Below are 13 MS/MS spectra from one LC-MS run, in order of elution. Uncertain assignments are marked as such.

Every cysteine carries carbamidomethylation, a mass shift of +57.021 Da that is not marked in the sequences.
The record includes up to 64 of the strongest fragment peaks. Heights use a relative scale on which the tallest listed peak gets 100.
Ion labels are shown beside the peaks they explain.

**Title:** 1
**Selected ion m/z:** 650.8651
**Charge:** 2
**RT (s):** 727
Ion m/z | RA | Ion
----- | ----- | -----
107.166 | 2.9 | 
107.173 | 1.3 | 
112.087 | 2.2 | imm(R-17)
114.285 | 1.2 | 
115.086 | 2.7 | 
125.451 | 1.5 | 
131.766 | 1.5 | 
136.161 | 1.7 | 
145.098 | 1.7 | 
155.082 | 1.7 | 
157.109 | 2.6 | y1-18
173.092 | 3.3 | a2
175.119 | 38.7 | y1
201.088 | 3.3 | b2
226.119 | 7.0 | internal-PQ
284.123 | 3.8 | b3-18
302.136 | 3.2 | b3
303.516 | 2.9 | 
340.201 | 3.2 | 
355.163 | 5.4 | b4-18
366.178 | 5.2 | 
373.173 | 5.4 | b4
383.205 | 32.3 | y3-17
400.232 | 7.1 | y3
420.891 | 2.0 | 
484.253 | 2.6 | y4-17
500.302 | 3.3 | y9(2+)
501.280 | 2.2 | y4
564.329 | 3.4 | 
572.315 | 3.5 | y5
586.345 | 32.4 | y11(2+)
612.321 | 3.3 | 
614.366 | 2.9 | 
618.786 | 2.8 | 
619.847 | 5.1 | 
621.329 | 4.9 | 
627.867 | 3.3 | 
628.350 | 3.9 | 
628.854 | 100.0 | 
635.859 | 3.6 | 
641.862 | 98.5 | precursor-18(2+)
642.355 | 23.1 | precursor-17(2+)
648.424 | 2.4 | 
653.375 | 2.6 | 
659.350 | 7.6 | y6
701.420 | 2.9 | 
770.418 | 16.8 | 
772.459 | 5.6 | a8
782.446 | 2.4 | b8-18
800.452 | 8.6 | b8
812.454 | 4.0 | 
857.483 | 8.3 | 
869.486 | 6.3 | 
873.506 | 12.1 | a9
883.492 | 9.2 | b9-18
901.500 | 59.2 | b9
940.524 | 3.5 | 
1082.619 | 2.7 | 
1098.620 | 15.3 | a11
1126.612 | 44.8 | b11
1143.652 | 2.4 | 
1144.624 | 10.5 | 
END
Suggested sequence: EATAVK[Trimethyl]SATPQR
Certainty: probable, 85%
Could also be: something else - outside chance, 15%

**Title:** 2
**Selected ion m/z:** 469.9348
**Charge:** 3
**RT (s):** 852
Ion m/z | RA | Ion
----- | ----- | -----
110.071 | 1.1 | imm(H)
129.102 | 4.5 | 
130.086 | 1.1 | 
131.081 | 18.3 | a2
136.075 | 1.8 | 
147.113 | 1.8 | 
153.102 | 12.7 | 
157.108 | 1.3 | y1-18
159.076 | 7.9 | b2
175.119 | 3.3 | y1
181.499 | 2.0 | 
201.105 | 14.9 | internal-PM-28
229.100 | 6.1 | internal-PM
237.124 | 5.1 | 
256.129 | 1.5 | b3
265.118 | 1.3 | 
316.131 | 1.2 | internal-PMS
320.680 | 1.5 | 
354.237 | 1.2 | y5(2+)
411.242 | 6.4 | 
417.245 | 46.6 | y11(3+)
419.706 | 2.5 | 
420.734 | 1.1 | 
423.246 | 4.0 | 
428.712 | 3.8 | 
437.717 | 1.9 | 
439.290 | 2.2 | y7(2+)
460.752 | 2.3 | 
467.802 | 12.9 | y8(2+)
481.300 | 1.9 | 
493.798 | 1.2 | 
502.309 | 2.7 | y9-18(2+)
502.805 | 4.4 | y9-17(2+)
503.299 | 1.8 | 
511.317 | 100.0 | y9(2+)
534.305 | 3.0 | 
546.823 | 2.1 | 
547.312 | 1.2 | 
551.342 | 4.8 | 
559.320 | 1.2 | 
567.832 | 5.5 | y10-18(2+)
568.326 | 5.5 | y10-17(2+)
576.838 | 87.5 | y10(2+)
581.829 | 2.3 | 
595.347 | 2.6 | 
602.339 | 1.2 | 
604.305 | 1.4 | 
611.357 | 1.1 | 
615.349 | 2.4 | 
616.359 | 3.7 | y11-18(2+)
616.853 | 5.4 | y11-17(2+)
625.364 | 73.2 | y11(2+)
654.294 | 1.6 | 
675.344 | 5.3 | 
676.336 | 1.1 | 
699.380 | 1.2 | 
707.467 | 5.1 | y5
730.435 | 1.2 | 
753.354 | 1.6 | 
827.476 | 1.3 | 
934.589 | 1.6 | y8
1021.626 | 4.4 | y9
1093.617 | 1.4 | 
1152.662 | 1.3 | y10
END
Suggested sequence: SAPMSGGIK[Trimethyl]KPHR
Certainty: uncertain, 45%
Could also be: SAPMSGGIKK[Trimethyl]PHR - uncertain, 45%
These differ only in where the modification sits.

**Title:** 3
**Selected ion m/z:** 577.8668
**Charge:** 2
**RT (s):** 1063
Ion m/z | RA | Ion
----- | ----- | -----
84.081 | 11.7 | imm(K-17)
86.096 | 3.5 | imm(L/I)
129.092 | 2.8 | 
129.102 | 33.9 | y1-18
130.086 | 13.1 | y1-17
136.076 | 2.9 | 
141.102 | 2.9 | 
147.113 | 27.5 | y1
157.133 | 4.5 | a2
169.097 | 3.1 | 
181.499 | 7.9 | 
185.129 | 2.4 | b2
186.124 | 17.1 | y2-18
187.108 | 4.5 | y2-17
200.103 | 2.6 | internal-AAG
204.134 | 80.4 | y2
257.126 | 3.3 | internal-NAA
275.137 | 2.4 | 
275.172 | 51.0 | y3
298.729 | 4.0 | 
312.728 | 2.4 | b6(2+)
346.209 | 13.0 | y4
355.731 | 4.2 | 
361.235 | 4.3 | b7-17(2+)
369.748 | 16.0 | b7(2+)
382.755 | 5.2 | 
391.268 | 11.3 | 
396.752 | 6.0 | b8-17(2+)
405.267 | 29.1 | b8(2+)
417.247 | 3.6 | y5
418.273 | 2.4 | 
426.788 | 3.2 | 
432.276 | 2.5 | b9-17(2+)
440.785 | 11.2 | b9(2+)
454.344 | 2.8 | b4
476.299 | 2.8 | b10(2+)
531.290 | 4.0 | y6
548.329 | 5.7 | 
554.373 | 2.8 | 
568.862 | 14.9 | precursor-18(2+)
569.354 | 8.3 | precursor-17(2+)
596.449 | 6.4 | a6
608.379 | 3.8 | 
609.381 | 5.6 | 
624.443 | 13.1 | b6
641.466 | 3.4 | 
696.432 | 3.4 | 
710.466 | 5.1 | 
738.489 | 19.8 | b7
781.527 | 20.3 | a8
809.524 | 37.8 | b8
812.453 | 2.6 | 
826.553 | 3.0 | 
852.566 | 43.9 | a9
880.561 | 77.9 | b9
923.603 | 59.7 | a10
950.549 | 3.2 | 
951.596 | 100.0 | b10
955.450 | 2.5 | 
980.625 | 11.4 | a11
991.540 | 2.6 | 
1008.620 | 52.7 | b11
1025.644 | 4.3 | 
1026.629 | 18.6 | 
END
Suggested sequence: ALVK[Trimethyl]AVNAAAGK
Certainty: favoured, 80%
Could also be: something else - outside chance, 20%

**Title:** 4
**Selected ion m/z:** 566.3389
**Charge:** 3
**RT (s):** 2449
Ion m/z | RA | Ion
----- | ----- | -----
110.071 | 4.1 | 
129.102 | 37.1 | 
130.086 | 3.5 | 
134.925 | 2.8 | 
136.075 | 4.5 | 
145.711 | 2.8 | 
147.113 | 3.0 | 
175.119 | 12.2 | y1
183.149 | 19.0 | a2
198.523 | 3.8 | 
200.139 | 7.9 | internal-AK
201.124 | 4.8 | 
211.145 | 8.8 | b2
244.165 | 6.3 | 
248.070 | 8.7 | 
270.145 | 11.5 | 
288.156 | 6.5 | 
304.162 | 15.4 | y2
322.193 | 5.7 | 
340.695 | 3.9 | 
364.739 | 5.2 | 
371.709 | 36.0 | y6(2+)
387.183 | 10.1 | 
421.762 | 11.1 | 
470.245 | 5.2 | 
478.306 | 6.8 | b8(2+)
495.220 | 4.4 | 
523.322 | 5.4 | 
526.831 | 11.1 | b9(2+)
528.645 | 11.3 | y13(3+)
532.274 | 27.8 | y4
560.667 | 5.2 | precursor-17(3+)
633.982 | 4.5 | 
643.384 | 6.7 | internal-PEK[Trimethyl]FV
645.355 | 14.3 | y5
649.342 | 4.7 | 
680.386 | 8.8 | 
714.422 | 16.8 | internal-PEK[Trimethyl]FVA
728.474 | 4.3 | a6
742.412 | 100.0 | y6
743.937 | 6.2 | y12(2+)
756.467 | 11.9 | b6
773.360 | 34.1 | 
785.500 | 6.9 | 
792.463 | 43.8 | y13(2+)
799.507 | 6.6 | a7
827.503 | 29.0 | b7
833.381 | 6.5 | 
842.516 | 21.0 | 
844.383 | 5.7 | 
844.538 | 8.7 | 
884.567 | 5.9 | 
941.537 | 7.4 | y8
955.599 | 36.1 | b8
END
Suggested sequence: IPEK[Trimethyl]FVAKPIVEER
Certainty: probable, 85%
Could also be: something else - outside chance, 15%

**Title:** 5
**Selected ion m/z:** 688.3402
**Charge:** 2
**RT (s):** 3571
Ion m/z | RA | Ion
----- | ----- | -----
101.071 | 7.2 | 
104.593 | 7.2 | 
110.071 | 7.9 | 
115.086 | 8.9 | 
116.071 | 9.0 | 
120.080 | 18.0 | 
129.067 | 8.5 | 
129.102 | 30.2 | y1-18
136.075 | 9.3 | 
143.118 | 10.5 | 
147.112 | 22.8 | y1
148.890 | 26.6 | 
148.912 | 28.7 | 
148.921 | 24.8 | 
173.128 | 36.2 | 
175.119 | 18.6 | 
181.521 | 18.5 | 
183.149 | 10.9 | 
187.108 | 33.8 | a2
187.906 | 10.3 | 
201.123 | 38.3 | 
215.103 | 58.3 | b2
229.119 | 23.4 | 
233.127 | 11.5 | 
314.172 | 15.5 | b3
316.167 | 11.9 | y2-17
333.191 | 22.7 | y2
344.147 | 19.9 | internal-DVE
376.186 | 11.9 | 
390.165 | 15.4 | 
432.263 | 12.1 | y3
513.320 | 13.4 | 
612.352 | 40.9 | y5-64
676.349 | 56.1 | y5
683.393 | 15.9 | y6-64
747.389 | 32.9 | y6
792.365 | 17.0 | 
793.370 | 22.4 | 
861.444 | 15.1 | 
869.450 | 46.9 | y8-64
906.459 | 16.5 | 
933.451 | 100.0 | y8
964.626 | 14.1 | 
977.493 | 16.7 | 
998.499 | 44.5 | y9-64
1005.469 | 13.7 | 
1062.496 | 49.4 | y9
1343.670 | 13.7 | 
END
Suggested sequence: VDVEGEAPM[Oxidation]VWK
Certainty: probable, 90%

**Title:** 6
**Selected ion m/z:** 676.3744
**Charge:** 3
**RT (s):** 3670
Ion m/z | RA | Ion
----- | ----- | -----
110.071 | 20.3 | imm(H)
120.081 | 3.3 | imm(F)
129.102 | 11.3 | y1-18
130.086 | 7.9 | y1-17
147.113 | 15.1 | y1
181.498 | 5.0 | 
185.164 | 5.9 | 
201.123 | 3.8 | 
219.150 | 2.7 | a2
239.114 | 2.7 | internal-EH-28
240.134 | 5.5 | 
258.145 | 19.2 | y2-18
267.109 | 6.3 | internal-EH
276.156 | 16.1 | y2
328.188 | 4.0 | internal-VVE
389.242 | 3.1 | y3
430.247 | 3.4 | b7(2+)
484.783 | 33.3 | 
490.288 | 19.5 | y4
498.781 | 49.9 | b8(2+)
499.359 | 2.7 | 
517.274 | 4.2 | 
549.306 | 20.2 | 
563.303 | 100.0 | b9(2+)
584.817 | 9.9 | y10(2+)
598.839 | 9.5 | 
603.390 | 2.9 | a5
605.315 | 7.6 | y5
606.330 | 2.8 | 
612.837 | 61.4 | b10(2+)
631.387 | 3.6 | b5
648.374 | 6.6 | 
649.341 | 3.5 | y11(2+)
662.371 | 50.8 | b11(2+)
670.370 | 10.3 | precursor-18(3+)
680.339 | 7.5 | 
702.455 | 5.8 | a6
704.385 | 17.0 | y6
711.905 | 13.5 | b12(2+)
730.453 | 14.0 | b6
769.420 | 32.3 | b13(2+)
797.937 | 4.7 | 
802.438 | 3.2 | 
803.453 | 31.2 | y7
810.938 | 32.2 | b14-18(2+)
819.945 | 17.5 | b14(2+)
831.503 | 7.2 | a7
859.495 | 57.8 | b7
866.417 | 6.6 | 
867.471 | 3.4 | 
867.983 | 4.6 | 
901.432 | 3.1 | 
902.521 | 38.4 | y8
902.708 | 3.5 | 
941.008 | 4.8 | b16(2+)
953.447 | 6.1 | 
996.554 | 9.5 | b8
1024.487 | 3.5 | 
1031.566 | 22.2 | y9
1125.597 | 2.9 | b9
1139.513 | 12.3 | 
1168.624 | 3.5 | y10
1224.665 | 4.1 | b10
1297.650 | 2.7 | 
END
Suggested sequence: FVDK[Trimethyl]VVEHEVVVDTIEK
Certainty: probable, 85%
Could also be: something else - outside chance, 15%

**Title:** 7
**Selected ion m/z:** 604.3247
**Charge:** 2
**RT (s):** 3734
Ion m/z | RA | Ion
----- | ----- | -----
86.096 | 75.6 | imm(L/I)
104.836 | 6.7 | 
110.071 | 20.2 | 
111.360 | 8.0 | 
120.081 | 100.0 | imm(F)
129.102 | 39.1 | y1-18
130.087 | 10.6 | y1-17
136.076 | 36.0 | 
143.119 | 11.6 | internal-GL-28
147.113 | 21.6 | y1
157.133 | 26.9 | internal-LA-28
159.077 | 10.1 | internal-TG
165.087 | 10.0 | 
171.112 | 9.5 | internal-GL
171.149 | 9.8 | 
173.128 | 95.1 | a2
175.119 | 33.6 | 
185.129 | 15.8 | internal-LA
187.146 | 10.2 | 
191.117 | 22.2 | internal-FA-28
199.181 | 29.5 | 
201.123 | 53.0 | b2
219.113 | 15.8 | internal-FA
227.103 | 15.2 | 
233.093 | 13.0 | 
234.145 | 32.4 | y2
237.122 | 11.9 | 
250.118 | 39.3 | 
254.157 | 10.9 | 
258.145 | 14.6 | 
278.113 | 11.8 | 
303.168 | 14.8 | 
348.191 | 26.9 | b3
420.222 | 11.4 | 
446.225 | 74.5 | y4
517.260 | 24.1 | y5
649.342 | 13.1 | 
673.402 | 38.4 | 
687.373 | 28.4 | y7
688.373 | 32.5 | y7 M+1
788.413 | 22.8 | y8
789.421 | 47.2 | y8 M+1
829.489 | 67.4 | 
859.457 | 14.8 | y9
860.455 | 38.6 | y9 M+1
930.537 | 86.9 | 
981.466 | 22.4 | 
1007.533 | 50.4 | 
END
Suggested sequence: SLFATGLAPDSK selected as M+1
Certainty: secure, 99%

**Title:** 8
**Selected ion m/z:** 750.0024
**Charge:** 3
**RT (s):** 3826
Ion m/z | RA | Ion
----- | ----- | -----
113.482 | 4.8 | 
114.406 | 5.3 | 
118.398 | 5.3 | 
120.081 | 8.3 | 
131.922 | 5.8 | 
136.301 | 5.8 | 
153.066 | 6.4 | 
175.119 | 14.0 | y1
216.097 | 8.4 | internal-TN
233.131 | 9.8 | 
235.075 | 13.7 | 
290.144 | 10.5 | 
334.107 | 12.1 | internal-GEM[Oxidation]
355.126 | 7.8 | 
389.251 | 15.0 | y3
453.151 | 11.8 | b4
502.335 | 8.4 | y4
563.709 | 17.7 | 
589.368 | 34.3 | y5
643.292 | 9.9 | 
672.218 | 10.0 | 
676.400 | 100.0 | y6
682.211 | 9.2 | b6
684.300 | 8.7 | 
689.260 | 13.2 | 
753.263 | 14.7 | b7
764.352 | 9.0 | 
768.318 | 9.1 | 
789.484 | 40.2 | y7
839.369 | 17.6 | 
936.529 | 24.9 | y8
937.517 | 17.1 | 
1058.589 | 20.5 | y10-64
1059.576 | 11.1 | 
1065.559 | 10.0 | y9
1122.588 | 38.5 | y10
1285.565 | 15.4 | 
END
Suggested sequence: M[Dioxidation]SAMDNASTNAGEM[Oxidation]ISSLTLR
Certainty: uncertain, 50%
Could also be: MSAM[Dioxidation]DNASTNAGEM[Oxidation]ISSLTLR - outside chance, 35%
These differ only in where the modification sits.

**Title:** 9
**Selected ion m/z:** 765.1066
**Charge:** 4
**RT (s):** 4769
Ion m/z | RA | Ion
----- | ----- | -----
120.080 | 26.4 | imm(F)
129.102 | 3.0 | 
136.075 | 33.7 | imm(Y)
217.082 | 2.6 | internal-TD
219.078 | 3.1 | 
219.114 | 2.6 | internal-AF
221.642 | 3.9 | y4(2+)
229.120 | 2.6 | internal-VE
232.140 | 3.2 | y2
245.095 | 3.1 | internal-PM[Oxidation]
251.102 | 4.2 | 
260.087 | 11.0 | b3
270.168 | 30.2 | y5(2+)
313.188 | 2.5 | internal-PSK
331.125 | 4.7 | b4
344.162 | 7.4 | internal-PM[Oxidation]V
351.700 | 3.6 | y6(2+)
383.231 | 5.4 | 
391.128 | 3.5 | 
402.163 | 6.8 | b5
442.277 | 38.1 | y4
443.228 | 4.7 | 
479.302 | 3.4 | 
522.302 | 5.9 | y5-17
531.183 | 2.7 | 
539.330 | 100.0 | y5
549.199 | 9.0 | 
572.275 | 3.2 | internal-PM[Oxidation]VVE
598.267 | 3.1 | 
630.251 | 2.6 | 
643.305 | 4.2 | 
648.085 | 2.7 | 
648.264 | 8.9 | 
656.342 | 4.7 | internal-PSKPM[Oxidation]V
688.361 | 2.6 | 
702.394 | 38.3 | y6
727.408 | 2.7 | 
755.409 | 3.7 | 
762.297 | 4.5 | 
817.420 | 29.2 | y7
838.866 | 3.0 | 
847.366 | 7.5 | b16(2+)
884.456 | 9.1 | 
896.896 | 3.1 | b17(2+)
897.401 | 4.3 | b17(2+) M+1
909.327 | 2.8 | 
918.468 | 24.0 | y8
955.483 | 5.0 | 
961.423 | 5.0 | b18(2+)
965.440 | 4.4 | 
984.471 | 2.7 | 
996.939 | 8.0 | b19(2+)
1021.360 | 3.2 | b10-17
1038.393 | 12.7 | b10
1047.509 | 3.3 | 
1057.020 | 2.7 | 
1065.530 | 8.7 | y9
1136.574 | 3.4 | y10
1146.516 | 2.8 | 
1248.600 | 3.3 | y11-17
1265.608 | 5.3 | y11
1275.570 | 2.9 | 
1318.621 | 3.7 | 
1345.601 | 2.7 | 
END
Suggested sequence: SGDAAM[Dioxidation]VNMEPSKPM[Oxidation]VVEAFTDYPPLGR
Certainty: uncertain, 50%
Could also be: SGDAAMVNM[Dioxidation]EPSKPM[Oxidation]VVEAFTDYPPLGR - outside chance, 35%; something else - outside chance, 15%
These differ only in where the modification sits.

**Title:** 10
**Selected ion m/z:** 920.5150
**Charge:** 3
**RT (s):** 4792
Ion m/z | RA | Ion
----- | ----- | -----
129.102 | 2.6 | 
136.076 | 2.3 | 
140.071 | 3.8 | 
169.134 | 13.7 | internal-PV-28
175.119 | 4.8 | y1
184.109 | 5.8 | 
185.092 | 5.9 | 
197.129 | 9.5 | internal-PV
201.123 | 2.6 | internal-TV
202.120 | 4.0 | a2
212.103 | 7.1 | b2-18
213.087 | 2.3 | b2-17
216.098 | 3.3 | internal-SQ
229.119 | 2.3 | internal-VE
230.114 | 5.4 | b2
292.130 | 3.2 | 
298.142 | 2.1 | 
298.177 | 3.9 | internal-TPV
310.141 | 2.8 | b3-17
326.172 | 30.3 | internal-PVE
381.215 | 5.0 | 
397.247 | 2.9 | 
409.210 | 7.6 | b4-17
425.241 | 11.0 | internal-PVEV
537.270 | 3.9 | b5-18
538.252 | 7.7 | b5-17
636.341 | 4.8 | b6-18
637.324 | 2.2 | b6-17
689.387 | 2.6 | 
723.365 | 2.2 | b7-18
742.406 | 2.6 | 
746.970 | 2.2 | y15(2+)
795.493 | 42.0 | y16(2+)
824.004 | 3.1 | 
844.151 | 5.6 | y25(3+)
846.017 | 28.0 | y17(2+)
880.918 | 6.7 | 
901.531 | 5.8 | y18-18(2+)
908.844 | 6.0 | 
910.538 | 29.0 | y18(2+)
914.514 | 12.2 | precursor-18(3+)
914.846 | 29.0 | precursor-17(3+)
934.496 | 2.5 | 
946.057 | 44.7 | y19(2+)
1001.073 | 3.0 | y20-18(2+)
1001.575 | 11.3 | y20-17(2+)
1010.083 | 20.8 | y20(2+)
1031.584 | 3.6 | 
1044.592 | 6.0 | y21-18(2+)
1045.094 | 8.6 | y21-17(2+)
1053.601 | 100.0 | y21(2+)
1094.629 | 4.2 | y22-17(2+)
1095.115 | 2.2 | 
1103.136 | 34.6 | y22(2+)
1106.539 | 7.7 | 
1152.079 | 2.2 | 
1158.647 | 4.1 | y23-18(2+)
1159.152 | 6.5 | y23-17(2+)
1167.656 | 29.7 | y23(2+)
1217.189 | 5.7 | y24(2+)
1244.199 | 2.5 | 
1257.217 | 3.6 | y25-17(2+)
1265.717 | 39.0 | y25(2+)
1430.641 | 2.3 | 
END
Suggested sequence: QTPVEVSQAETPGLTVGSVVLGPAPK[Trimethyl]R
Certainty: outside chance, 30%
Could also be: something else - favoured, 70%

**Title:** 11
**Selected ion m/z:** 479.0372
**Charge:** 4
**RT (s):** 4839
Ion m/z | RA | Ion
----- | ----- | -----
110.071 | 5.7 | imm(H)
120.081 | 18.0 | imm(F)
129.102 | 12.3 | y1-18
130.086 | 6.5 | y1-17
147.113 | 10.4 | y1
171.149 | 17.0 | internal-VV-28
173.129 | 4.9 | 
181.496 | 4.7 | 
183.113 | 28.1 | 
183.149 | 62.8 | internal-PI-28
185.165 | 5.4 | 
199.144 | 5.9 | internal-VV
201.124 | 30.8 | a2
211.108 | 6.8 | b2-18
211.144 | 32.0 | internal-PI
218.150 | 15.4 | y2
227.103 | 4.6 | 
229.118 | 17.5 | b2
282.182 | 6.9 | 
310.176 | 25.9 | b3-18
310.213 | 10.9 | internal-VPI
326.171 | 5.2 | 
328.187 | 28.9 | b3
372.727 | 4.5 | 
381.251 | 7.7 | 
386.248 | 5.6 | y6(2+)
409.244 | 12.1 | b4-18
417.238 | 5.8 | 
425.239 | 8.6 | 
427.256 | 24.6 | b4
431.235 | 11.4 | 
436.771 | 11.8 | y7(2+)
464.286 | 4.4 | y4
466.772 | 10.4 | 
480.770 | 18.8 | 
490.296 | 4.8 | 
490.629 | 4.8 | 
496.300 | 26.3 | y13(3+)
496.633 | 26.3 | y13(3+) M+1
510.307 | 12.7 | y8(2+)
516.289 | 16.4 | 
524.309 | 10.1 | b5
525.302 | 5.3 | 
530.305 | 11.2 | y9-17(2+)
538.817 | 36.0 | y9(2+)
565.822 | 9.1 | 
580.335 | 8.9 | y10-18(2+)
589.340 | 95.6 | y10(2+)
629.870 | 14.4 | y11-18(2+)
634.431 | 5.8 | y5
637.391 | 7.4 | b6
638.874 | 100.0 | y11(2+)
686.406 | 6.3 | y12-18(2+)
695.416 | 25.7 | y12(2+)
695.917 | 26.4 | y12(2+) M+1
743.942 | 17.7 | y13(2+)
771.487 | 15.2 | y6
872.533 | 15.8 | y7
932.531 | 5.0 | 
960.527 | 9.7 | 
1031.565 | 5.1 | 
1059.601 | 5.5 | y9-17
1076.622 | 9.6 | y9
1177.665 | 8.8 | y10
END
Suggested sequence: EVVVPIVTGFTHK[Trimethyl]FVAK
Certainty: probable, 90%

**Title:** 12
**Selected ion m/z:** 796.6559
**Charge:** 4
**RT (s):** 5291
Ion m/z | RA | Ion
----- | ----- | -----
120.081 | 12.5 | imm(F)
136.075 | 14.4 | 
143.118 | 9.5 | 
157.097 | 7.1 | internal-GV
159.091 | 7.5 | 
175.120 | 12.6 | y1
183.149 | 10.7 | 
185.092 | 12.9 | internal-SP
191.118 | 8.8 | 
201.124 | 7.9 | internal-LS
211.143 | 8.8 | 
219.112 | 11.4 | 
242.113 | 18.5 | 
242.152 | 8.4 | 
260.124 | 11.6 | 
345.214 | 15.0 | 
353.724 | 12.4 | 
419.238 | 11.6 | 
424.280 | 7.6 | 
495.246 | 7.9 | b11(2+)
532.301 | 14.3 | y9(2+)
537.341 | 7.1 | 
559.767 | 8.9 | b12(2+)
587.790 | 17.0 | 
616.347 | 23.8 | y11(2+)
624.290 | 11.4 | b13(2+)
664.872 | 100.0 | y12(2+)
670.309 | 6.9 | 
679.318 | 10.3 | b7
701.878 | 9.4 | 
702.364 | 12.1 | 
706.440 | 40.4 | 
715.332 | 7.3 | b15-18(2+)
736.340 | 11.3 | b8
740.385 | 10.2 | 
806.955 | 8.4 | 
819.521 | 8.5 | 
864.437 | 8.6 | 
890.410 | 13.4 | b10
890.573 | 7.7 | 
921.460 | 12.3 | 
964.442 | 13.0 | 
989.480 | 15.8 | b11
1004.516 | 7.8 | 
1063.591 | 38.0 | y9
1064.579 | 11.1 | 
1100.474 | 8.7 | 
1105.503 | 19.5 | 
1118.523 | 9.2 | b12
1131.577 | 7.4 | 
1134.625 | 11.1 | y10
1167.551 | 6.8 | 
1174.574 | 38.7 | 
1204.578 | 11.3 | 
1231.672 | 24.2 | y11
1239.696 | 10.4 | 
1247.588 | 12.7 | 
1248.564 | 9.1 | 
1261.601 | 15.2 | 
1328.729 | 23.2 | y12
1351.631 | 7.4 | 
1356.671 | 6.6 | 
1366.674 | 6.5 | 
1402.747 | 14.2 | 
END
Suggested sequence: EAAHAQAGPGVEELSSSFSPPAPEVLEHALR
Certainty: probable, 90%

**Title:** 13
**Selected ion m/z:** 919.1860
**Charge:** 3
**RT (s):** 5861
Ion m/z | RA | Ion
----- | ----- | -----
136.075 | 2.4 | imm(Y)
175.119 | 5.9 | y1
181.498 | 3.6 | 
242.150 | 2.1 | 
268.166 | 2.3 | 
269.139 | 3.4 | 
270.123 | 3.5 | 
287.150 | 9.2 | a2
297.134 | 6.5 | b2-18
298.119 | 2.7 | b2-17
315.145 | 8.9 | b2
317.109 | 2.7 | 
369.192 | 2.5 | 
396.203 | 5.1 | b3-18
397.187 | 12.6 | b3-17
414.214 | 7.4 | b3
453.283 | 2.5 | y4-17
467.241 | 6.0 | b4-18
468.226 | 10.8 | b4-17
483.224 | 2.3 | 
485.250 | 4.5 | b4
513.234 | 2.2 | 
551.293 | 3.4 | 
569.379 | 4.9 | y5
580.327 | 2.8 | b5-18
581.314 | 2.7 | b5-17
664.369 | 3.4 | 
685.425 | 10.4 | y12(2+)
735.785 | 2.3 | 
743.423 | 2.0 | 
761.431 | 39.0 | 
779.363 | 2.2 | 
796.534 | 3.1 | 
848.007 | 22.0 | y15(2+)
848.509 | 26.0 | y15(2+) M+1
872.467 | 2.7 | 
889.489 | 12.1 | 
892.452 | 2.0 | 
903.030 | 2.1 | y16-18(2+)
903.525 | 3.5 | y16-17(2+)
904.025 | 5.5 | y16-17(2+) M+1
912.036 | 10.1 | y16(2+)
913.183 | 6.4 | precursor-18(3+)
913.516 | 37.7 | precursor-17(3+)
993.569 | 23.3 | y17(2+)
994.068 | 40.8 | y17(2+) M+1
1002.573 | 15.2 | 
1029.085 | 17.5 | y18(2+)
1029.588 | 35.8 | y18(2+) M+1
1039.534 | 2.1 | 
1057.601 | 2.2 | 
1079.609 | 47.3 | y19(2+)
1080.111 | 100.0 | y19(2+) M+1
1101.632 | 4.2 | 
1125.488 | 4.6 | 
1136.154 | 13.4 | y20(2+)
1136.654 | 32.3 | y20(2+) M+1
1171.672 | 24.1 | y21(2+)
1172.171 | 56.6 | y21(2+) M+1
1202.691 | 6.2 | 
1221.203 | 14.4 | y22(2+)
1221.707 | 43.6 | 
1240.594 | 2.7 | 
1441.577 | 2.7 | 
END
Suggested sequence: QWVAITAYQPIDTVTK[Trimethyl]TVEVPVVR
Certainty: favoured, 80%
Could also be: something else - outside chance, 20%

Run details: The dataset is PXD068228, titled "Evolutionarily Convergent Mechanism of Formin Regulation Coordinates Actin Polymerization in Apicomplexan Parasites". The sample derives from Toxoplasma gondii ME49. Sample details: strain: ME49; extract: in-gel tryptic digest. Cleaved with trypsin. Instrument for these spectra: Orbitrap Eclipse.